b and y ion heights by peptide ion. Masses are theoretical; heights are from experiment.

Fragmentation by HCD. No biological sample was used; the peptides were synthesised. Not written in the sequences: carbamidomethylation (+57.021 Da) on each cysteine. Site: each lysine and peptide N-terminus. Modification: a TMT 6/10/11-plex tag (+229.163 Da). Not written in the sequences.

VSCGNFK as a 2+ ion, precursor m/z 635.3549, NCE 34
329.24 999 = b1
941.47 939 = y6
376.28 480 = y1
694.41 290 = y4
416.27 270 = b2
523.34 220 = y2
747.37 220 = b5
854.44 220 = y5
576.30 180 = b3
894.43 150 = b6
633.32 110 = b4
637.39 110 = y3

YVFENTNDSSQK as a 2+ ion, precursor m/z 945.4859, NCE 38
393.23 999 = b1
492.30 759 = b2
678.40 569 = y4
376.28 460 = y1
768.41 280 = b4
639.37 270 = b3
504.33 210 = y2
591.37 190 = y3
882.46 160 = b5
907.47 140 = y6
1212.57 130 = b8
1398.67 130 = y10
1497.74 110 = y11
793.43 100 = y5
1008.52 100 = y7
1251.60 100 = y9

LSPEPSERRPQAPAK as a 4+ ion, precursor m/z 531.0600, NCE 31
489.29 999 = y11^3
656.38 290 = b4
384.91 60 = y8^3
272.69 50 = y3^2
430.29 50 = b2
544.37 40 = y3
343.25 20 = b1
376.28 10 = y1
427.92 10 = y9^3
447.31 10 = y2
593.66 10 = y14^3

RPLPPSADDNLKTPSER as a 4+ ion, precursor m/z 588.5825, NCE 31
588.35 999 = b12^3
587.34 235 = y8^2
589.82 235 = b9^2
726.40 147 = b16^3
829.93 147 = y13^2
175.12 118 = y1
532.31 118 = b8^2
585.97 118 = y14^3
622.03 118 = b13^3
644.86 118 = y9^2
298.71 88 = b3^2
878.46 88 = y14^2
347.23 59 = b4^2
781.40 59 = y12^2
488.25 29 = y4
646.84 29 = b10^2
702.37 29 = y10^2
737.89 29 = y11^2

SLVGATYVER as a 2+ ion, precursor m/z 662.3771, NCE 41
175.12 999 = y1
317.20 539 = b1
430.29 360 = b2
657.41 270 = b5
758.46 270 = b6
529.35 250 = b3
586.38 250 = b4
795.40 100 = y7
304.16 70 = y2
566.29 60 = y4
403.23 50 = y3
921.52 30 = b7

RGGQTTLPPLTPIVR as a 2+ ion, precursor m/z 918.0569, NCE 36
175.12 999 = y1
892.56 768 = y8
943.55 538 = b7
1449.84 384 = y14
386.27 307 = b1
484.32 307 = y4
520.81 307 = b8^2
676.40 307 = b11^2
472.28 230 = b7^2
830.47 230 = b6
1351.79 230 = b11
1660.99 230 = b14
569.33 154 = b9^2
625.87 154 = b10^2
781.47 154 = b13^2
1106.69 154 = y10
1250.74 154 = b10
274.19 77 = y2
585.37 77 = y5
1005.65 77 = y9
1207.74 77 = y11

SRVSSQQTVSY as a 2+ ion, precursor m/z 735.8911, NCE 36
552.30 999 = b8^2
501.78 679 = b7^2
601.84 330 = b9^2
269.11 290 = y2
645.35 220 = b10^2
182.08 190 = y1
874.49 190 = b6
1103.60 190 = b8
1002.55 160 = b7
437.75 130 = b6^2
746.44 70 = b5
473.30 50 = b2
1202.67 50 = b9
373.72 30 = b5^2
659.40 20 = b4
1154.58 10 = y10
1289.70 10 = b10

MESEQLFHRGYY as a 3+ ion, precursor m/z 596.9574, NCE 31
842.39 999 = y6
834.39 909 = b5
706.33 789 = b4
695.33 719 = y5
577.29 370 = b3
955.48 370 = y7
490.25 290 = b2
947.47 250 = b6
558.27 200 = y4
348.17 160 = y5^2
421.70 140 = y6^2
182.08 100 = y1
722.86 90 = b10^2
804.40 90 = b11^2
1083.54 70 = y8
1094.54 70 = b7
361.21 60 = b1
694.35 60 = b9^2
478.24 50 = y7^2
542.27 20 = y8^2
616.30 20 = b8^2